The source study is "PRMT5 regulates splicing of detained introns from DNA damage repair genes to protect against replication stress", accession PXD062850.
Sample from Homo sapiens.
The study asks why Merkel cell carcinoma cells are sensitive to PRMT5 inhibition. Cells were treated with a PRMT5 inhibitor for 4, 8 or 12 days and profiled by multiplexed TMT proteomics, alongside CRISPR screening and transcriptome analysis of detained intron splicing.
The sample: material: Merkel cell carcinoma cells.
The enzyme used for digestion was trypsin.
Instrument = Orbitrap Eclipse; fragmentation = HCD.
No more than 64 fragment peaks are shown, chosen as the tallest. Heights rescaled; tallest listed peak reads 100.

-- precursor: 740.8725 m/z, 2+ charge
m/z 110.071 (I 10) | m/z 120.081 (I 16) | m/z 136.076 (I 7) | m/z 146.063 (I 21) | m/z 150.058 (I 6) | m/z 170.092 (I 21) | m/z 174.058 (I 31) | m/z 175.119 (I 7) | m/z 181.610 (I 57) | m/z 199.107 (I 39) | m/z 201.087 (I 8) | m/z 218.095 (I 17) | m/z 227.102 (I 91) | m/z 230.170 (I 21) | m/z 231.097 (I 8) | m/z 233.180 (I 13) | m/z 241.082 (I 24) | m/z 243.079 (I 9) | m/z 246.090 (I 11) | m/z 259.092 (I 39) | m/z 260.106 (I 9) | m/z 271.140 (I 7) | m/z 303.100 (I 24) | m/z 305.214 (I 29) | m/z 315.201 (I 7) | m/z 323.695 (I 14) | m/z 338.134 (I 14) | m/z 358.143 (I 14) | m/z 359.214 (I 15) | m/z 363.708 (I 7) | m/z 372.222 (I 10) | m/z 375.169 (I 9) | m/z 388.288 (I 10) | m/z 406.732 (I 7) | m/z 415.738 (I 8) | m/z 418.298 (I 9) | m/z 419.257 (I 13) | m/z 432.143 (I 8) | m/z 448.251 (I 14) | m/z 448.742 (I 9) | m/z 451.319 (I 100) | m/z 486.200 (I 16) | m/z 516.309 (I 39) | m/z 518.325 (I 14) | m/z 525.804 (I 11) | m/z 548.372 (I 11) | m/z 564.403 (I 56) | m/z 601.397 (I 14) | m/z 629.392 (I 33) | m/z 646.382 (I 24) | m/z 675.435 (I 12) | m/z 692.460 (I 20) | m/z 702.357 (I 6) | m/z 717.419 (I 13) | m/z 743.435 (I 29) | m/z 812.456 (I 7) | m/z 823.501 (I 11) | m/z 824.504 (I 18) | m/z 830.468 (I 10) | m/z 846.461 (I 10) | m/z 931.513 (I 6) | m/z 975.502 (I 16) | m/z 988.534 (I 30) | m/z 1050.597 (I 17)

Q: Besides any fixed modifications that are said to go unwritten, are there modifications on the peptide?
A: Yes, it carries acetylation on the N-terminus and a TMTpro tag on K9.

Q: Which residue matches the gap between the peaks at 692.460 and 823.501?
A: Gap 131.041: methionine (M), residue mass 131.040.

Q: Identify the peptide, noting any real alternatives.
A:
- [Acetyl]-MEEPEMQLK[TMTpro] (prob. 99%)

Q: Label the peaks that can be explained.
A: 451.319 y1 +K[TMTpro] | 564.403 y2 +L | 692.460 y3 +Q | 823.501 y4 +M | 174.058 b1 +[Acetyl]-M | 303.100 b2 +E | 432.143 b3 +E | 675.435 y3-NH3 | 146.063 a1 | 358.143 internal PEM | 486.200 internal PEMQ | 305.214 whole tag

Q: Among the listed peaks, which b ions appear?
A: b1, b2 and b3.

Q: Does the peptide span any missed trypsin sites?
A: None were missed.

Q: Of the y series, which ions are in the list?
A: y1, y2, y3 and y4.